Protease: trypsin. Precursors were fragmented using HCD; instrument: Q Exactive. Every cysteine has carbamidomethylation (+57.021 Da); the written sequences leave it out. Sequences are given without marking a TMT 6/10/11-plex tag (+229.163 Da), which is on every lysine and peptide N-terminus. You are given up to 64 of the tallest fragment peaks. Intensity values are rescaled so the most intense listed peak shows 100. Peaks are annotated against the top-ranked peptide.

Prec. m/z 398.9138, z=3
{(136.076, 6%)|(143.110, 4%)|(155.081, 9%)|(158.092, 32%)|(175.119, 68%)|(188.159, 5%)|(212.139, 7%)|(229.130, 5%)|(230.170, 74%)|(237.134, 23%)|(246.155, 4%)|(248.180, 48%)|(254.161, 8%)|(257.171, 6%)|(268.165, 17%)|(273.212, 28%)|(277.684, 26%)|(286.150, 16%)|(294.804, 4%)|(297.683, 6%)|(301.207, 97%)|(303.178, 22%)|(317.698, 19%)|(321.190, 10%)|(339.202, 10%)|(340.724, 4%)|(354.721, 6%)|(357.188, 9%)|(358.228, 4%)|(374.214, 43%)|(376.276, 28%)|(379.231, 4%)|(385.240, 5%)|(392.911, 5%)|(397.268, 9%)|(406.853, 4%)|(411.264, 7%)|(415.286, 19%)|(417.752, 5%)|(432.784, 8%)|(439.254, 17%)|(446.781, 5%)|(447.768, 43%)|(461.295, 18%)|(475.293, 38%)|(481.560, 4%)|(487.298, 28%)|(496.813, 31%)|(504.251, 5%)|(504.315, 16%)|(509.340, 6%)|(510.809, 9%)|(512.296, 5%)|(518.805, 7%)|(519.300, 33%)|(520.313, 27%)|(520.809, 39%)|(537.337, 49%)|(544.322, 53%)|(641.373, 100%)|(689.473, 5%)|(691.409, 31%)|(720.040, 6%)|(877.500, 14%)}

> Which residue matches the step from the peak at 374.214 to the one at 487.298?
They sit 113.084 apart, and that matches leucine or isoleucine (L/I) (residue mass 113.084).

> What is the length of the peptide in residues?
It contains 10 residues.

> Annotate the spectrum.
y(1) +R	175.119
y(2) +A	246.155
y(3) +G	303.178
y(4) +A	374.214
y(5) +L	487.298
y(6) +G	544.322
y(7) +P	641.373
y(7)²⁺	321.190
y(9)²⁺ +PR	447.768
b(1) +A	301.207
b(3)²⁺ +PR	277.684
b(5)²⁺ +PG	354.721
b(6)²⁺ +L	411.264
b(7)²⁺ +A	446.781
b(8)²⁺ +G	475.293
b(9)²⁺ +A	510.809
y(1)-NH3	158.092
y(2)-NH3	229.130
y(3)-NH3	286.150
y(4)-NH3	357.188
y(9)-NH3	877.500
y(9)-NH3²⁺	439.254
b(3)-NH3	537.337
b(4)-NH3²⁺	317.698
b(5)-NH3	691.409
a(1)	273.212
p-H2O³⁺	392.911
int PG	155.081
int PR	254.161
int PGL	268.165
int PGLA	339.202
whole tag	230.170

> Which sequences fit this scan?
APRPGLAGAR (firm)

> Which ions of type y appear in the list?
y1, y2, y3, y4, y5, y6, y7 and y9.